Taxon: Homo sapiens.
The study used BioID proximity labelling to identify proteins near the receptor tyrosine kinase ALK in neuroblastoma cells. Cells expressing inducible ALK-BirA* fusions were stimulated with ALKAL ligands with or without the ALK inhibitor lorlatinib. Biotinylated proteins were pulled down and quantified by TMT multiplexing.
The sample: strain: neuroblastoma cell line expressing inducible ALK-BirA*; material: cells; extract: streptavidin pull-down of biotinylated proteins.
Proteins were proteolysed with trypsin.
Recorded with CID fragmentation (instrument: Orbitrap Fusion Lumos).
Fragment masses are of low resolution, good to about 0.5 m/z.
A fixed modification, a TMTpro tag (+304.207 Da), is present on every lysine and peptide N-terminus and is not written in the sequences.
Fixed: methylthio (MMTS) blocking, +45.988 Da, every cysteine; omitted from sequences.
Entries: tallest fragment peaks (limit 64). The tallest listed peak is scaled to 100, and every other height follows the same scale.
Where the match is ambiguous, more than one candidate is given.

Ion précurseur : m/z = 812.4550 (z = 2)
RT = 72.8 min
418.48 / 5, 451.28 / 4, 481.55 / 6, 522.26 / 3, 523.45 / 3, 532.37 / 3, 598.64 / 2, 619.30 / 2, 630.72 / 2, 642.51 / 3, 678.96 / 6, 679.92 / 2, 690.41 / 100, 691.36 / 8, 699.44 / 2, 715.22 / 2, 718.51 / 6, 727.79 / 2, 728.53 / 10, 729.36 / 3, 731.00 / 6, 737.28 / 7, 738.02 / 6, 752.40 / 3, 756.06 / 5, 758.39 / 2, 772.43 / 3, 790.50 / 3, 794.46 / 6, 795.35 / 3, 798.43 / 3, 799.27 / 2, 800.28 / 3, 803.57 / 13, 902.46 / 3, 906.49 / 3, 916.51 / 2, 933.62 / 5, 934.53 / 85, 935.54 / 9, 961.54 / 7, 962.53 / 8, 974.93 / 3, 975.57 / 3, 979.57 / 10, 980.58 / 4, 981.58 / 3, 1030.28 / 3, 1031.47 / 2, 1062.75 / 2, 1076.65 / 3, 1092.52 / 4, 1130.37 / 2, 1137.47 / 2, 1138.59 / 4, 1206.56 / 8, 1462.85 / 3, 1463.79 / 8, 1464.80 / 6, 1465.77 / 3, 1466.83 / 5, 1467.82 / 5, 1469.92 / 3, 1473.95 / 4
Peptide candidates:
  LNSVTDPTGFLR (98%)
Modifications: only the fixed ones | Chemical formula: C66[13C]7H119N17[15N]2O22 | Error: +0.1 ppm | Share of listed intensity explained: 53% | Organism: Homo sapiens | Observed mass: 1622.895 Da
Fragment assignments:
418.48 / 5 (?), 451.28 / 4 (?), 481.55 / 6 (?), 522.26 / 3 (?), 523.45 / 3 (?), 532.37 / 3 (b2), 598.64 / 2 (?), 619.30 / 2 (b3), 630.72 / 2 (?), 642.51 / 3 (?), 678.96 / 6 (?), 679.92 / 2 (?), 690.41 / 100 (y6), 691.36 / 8 (y6 isotope), 699.44 / 2 (?), 715.22 / 2 (?), 718.51 / 6 (b4), 727.79 / 2 (?), 728.53 / 10 (?), 729.36 / 3 (?), 731.00 / 6 (?), 737.28 / 7 (?), 738.02 / 6 (?), 752.40 / 3 (?), 756.06 / 5 (?), 758.39 / 2 (?), 772.43 / 3 (?), 790.50 / 3 (?), 794.46 / 6 (?), 795.35 / 3 (?), 798.43 / 3 (?), 799.27 / 2 (?), 800.28 / 3 (?), 803.57 / 13 (parent-18^2), 902.46 / 3 (?), 906.49 / 3 (?), 916.51 / 2 (b6-18), 933.62 / 5 (?), 934.53 / 85 (b6), 935.54 / 9 (b6 isotope), 961.54 / 7 (?), 962.53 / 8 (?), 974.93 / 3 (?), 975.57 / 3 (?), 979.57 / 10 (?), 980.58 / 4 (?), 981.58 / 3 (?), 1030.28 / 3 (?), 1031.47 / 2 (?), 1062.75 / 2 (?), 1076.65 / 3 (?), 1092.52 / 4 (y10), 1130.37 / 2 (?), 1137.47 / 2 (?), 1138.59 / 4 (?), 1206.56 / 8 (y11), 1462.85 / 3 (?), 1463.79 / 8 (?), 1464.80 / 6 (?), 1465.77 / 3 (?), 1466.83 / 5 (?), 1467.82 / 5 (?), 1469.92 / 3 (?), 1473.95 / 4 (?)